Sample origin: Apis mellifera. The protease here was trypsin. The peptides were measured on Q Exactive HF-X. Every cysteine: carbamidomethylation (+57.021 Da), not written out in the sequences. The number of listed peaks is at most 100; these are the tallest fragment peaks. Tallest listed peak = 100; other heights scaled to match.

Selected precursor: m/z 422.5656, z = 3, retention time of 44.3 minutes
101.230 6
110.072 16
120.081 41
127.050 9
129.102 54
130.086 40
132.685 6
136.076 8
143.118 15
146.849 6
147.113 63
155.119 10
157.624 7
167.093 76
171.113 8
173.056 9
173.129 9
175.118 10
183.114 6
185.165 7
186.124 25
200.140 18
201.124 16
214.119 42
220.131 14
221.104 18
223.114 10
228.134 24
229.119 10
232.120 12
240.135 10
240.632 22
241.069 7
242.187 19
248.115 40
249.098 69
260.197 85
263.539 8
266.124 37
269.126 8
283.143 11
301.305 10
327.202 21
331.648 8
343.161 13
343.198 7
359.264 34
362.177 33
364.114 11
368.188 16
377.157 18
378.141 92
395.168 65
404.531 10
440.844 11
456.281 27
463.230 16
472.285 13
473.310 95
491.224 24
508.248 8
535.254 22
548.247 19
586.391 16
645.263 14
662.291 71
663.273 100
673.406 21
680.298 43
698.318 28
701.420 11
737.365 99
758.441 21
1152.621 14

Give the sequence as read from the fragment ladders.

Precursor: m/z 422.5656; charge: 3+; neutral mass: 1264.675 Da.

Beginning at water plus a proton (19.018), read the y ions from the C-terminus:
y1 147.113: +128.095 = K
y2 260.197: +113.084 = L/I
y3 359.264: +99.067 = V
y4 473.310: +114.046 = N
y5 586.391: +113.081 = L/I
y6 701.420: +115.029 = D
y7 758.441: +57.021 = G
What remains between the final y ion and the whole peptide (MH+)? 507.24 = an unresolved gap

In the b series, reading runs from the N-terminus and begins at a proton (1.007):
b2 266.124: +265.117 = possibly H + Q (order not shown)
b3 395.168: +129.044 = E
b4 508.248: +113.080 = L/I
b6 680.298: +172.050 = possibly D + G (order not shown)

From these steps alone: <265.117>ELGDLNVLK. L is written for L/I.

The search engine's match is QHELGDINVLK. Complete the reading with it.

- QH: calculated 265.117, observed 265.117
The peptide's calculated mass is 1264.678 Da.

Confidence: very high
Fragment assignments:
  110.072 immonium H
  129.102 y1-H2O
  130.086 y1-NH3
  143.118 LG-CO internal
  147.113 y1
  171.113 LG internal
  173.056 GD internal
  186.124 NV-CO internal
  200.140 IN-CO internal
  201.124 DI-CO internal
  214.119 NV internal
  228.134 IN internal
  229.119 DI internal
  242.187 y2-H2O
  248.115 b2-H2O
  249.098 b2-NH3
  260.197 y2
  266.124 b2
  283.143 b5++
  327.202 INV internal
  331.648 b6-H2O++
  343.161 DIN internal
  359.264 y3
  377.157 b3-H2O
  378.141 b3-NH3
  395.168 b3
  456.281 y4-NH3
  473.310 y4
  491.224 b4-NH3
  508.248 b4
  548.247 b5-NH3
  586.391 y5
  662.291 b6-H2O
  663.273 b6-NH3
  680.298 b6
  701.420 y6
  758.441 y7